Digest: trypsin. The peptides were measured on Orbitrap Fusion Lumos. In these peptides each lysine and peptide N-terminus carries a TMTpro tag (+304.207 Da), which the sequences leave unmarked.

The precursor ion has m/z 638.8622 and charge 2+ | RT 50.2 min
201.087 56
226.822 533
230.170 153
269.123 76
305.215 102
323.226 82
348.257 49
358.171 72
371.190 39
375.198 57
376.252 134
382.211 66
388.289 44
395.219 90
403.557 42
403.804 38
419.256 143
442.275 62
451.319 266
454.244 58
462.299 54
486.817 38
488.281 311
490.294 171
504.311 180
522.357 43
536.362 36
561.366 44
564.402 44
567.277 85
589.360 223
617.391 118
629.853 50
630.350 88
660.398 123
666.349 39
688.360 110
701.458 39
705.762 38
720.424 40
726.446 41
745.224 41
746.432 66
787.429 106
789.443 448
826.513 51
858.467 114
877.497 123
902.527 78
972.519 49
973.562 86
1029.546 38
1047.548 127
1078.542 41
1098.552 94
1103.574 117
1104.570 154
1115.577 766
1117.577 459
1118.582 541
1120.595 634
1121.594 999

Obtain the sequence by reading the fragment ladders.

With a charge of 2+, the precursor at m/z 638.8622 amounts to 1275.710 Da as a neutral molecule.

y ladder from the C-terminus, baseline water + proton = 19.018:
y? 375.198: +356.180 = a gap of unknown composition
y? 488.281: +113.083 = L/I
y? 688.360: +200.079 = maybe A + E, or C + P; order not shown
y? 787.429: +99.069 = V
y? 858.467: +71.038 = A
Last y -> MH+ (whole peptide): 418.25 = N with the terminal +304.21

Here is the b series, read from the N-terminus and starting from a proton (1.007):
b1 419.256: +418.249 = N with the terminal +304.21
b2 490.294: +71.038 = A
b3 589.360: +99.066 = V
b4 660.398: +71.038 = A
b5 789.443: +129.045 = E
b6 902.527: +113.084 = L/I
b7 973.562: +71.035 = A
Step from the final b ion to the whole peptide (MH+ - H2O): 285.14 = maybe E + R, or V + W; order not shown

Result: NAVAELA[gap 285.14], incomplete where a mass is shown. Each L may be isoleucine.

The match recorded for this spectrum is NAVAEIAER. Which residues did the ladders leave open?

- ER: calculated 285.144, observed 285.14
Its calculated mass is 1275.711 Da, and the precursor gives 1275.710.

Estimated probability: 99%
Labelled peaks: 375.198 y3 +AER, 488.281 y4 +I, 688.360 y6 +AE, 787.429 y7 +V, 858.467 y8 +A, 419.256 b1 +N, 490.294 b2 +A, 589.360 b3 +V, 660.398 b4 +A, 789.443 b5 +E, 902.527 b6 +I, 973.562 b7 +A, 358.171 y3-NH3, 462.299 a2, 561.366 a3, 629.853 p-H2O++, 630.350 p-NH3++, 371.190 int AVAE, 305.215 cleaved tag